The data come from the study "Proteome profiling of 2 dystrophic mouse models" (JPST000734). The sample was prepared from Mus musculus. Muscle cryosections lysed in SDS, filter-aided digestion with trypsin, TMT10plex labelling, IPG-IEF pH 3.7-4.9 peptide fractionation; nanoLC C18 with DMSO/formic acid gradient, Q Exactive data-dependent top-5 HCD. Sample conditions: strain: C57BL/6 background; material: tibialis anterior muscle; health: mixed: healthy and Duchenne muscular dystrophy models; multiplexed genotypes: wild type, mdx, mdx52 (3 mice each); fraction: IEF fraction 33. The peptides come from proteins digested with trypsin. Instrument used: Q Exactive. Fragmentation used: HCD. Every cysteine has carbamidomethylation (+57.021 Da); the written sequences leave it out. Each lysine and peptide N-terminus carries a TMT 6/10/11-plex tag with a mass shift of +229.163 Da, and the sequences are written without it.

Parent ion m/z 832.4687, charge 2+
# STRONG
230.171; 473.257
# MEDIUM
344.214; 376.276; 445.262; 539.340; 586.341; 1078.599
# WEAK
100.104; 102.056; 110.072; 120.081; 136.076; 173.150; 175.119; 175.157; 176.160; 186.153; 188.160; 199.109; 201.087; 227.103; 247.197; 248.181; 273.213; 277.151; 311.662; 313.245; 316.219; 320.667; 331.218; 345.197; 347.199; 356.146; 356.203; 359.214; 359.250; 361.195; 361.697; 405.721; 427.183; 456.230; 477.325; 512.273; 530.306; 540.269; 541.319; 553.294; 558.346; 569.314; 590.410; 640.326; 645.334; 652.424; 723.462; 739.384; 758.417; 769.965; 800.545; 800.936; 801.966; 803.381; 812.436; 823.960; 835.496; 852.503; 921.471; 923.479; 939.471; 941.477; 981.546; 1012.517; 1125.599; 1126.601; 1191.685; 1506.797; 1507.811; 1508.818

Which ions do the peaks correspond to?
* 102.06 = imm(E)
* 136.08 = imm(Y)
* 199.11 = int(PE-CO)
* 201.09 = int(EA)
* 227.10 = int(PE)
* 230.17 = cleaved tag
* 316.22 = a1
* 344.21 = b1
* 356.15 = int(PEE)
* 359.25 = y1-NH3
* 376.28 = y1
* 427.18 = int(PEEA)
* 445.26 = a2
* 456.23 = b2-NH3
* 473.26 = b2
* 539.34 = y2
* 540.27 = int(PEEAL)
* 558.35 = a3
* 569.31 = b3-NH3
* 586.34 = b3
* 652.42 = y3
* 723.46 = y4
* 812.44 = b5
* 823.96 = parent-NH3²⁺
* 852.50 = y5
* 941.48 = b6
* 981.55 = y6
* 1012.52 = b7
* 1078.60 = y7
* 1125.60 = b8
* 1191.69 = y8

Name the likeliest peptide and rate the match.
1. NEIPEEALYK, probability 99%